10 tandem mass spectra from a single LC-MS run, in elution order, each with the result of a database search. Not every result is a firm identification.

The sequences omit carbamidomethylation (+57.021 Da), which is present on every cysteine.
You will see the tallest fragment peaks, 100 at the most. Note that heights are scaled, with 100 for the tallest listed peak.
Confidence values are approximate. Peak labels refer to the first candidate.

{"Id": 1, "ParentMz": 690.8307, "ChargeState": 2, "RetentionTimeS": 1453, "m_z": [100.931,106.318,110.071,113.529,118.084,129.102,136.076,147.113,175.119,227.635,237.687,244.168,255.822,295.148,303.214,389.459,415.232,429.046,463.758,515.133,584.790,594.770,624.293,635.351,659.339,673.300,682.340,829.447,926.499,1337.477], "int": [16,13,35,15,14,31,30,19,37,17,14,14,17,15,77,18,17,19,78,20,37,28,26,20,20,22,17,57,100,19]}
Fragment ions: -
Rank 1: no peptide assigned

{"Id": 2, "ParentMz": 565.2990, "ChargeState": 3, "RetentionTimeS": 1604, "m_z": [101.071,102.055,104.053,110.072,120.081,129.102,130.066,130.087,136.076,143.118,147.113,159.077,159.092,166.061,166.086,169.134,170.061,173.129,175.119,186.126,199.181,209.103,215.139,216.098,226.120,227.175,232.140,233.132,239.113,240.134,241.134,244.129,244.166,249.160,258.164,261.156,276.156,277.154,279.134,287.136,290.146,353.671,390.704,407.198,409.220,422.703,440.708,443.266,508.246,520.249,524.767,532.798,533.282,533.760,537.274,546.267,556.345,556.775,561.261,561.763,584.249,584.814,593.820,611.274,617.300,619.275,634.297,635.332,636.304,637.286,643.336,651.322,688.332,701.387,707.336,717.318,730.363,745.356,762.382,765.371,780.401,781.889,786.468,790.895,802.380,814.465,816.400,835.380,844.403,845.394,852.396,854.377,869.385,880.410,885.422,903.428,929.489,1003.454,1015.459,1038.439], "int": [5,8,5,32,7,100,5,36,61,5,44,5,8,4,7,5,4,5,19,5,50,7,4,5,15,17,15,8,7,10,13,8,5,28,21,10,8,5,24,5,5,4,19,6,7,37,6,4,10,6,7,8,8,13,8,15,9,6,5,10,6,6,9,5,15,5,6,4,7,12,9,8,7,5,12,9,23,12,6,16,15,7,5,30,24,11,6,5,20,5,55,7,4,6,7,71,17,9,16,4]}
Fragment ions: -
Rank 1: unassigned

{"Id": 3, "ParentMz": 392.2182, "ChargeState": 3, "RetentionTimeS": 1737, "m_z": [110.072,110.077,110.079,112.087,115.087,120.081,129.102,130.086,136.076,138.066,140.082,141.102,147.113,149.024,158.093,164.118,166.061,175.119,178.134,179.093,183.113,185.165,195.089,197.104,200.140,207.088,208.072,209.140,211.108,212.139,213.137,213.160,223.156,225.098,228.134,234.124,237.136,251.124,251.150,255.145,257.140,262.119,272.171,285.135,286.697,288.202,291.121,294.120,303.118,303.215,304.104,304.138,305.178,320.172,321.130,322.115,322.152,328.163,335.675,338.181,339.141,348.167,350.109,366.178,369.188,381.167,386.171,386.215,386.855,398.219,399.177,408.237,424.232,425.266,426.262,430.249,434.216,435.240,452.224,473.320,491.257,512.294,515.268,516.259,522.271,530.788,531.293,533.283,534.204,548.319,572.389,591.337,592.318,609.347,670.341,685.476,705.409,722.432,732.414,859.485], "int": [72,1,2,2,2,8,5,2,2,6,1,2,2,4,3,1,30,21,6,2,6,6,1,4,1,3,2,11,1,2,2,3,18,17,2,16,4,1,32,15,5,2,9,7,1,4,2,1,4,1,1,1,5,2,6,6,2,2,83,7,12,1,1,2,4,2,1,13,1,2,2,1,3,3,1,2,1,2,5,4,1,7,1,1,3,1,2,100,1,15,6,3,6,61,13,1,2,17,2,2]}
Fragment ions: -
Rank 1: no confident match

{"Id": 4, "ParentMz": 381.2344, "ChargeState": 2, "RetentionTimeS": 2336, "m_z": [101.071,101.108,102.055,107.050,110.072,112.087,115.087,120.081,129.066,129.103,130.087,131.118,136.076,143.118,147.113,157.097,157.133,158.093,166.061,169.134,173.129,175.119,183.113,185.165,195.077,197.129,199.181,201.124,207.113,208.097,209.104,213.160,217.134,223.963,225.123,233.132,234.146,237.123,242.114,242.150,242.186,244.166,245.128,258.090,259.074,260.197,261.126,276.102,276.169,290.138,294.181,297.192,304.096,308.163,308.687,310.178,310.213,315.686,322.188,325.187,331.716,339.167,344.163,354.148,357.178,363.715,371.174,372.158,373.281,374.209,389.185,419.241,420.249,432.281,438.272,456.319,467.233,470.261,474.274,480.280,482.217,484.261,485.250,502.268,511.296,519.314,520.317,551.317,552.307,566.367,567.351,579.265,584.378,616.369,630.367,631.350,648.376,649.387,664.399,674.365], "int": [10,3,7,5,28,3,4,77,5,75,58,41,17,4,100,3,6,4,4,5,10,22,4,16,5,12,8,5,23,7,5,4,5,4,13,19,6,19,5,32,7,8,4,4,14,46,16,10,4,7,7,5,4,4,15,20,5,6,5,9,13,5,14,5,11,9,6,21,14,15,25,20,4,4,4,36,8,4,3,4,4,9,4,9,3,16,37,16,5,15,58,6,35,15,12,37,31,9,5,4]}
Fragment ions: -
Rank 1: not identified

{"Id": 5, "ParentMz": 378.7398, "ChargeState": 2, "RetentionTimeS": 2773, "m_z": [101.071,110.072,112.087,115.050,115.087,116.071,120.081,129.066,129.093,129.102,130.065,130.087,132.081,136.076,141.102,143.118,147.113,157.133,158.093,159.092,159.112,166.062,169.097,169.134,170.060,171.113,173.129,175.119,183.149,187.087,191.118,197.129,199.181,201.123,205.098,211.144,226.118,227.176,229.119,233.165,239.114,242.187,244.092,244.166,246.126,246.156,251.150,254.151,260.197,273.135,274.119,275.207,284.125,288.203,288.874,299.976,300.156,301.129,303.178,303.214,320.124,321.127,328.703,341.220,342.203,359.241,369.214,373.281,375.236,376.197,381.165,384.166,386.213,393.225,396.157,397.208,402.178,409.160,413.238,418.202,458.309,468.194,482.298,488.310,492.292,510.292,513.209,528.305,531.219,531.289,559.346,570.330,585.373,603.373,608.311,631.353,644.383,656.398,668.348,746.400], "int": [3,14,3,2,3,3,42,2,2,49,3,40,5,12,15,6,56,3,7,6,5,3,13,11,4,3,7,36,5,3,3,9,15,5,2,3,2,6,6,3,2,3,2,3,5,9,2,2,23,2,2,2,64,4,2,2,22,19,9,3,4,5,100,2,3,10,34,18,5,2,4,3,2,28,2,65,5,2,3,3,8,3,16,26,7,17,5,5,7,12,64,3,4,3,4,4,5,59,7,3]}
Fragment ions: -
Rank 1: no confident match

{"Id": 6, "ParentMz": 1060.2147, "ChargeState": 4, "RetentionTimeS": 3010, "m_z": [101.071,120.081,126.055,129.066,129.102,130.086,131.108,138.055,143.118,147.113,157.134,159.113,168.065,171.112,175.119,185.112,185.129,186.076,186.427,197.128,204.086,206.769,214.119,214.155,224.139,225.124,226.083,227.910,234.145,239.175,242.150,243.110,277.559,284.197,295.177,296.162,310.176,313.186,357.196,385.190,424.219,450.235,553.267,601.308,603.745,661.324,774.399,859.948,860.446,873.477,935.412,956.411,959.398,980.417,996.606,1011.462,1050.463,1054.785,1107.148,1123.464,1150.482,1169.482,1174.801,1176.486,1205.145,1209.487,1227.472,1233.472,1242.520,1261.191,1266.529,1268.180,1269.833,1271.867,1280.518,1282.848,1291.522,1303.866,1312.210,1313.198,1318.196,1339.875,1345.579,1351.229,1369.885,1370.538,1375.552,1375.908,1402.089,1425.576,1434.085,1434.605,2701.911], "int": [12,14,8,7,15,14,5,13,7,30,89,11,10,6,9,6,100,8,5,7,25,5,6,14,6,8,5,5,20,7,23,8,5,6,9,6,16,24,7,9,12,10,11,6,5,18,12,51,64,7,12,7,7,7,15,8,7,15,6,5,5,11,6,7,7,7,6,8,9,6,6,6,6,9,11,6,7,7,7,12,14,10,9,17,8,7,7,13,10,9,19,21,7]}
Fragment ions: -
Rank 1: not identified

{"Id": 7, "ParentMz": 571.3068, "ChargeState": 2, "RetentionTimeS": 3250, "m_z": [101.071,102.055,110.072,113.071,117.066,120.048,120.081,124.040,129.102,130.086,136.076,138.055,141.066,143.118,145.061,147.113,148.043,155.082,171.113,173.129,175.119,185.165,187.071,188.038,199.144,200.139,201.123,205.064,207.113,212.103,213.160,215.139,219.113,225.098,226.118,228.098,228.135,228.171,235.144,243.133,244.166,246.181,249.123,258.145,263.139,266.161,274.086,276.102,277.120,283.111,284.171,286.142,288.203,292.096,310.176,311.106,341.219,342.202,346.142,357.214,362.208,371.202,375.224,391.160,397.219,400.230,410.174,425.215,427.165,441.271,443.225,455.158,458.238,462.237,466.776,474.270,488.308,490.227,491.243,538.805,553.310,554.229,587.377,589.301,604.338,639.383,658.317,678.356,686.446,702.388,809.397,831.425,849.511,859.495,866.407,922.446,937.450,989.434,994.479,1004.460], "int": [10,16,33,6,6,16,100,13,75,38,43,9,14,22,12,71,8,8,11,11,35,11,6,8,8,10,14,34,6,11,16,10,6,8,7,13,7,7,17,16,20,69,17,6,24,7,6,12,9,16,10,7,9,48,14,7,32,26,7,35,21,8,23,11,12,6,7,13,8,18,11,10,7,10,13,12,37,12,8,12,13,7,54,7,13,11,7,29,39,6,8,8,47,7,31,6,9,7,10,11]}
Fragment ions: -
Rank 1: unassigned
A peptide near this m/z would explain some peaks: SGM(ox)YVVIEVK (2+, m/z 570.80): b2 at 145.061 | y1 at 147.113 | y2 at 246.181 | b3 at 292.096 | y3 at 375.224 | b4 at 455.158 | y4 at 488.308 | b5 at 554.229 | y5 at 587.377 | y6 at 686.446 | y7 at 849.511

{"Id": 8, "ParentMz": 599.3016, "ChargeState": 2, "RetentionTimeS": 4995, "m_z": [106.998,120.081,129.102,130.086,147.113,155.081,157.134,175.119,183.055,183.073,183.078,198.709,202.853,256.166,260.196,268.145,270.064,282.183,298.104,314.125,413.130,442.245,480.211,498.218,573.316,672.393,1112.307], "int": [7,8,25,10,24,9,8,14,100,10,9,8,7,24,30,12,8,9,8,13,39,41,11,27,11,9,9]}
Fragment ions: -
Rank 1: none found

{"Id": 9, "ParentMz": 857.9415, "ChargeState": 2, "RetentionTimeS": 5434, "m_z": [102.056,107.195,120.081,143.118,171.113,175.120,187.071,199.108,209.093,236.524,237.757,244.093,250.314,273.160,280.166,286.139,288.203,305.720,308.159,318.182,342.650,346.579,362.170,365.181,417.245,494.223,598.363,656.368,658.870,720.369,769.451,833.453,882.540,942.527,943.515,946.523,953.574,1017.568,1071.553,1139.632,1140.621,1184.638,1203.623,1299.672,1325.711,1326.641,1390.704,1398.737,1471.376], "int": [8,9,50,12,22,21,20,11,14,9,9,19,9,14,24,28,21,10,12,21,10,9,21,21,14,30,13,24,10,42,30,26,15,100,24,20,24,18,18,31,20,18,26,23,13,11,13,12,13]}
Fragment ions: y1 +R at 175.120 | y2 +L at 288.203 | y6 at 720.369 | y7 +L at 833.453 | y8 +L at 946.523 | y9 +A at 1017.568 | y11 +GE at 1203.623 | y6-CH4SO at 656.368 | y7-CH4SO at 769.451 | y8-CH4SO at 882.540 | y9-CH4SO at 953.574 | y11-CH4SO at 1139.632 | y13-CH4SO at 1325.711 | b2-H2O at 209.093 | b3-H2O at 308.159 | b4-H2O at 365.181 | b5-H2O at 494.223 | a1 at 102.056 | a2 at 199.108 | int. GEG at 244.093 | int. VGE at 286.139
Rank 1: EPVGEGEALLGM(ox)DLLR
Posterior probability: 0.90
Apparently also in the isolation window: AVFVDLEPTVIDEIR (2+, m/z 858.47): b2 at 171.113 | b3 at 318.182 | y3 at 417.245 | y8 at 942.527 | b12 at 1299.672 | y12 at 1398.737

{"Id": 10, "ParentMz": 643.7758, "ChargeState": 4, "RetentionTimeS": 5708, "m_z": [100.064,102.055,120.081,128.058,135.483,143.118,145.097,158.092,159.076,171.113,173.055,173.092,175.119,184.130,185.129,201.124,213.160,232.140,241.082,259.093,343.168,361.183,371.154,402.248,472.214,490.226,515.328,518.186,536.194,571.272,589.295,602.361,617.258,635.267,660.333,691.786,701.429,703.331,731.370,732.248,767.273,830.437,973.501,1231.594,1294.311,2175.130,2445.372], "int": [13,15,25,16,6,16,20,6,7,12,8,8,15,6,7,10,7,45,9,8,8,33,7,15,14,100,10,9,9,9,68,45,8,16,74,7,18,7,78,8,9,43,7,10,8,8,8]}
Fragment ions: y1 +R at 175.119 | y2 +G at 232.140 | y3 +E at 361.183 | b2 +GT at 159.076 | b6 at 635.267 | y1-NH3 at 158.092 | y3-H2O at 343.168 | b6-CH4SO at 571.272 | b6-H2O at 617.258 | Imm-E at 102.055
Rank 1: GTSLM(ox)EDDEEPIVEDVMMSSEGR
Posterior probability: 0.30
Runners-up: GTSLMEDDEEPIVEDVMM(ox)SSEGR (0.15); GTSLMEDDEEPIVEDVM(ox)MSSEGR (0.15)

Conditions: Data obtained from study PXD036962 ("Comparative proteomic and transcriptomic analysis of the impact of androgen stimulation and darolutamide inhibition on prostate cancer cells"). The sample comes from Homo sapiens. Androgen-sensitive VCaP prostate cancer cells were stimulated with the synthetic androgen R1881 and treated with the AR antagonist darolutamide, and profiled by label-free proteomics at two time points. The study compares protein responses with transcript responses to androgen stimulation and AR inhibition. The sample: strain: VCaP; material: prostate cancer cell line. Cleaved with trypsin. Fragment spectra were generated by HCD and measured on Q Exactive Plus.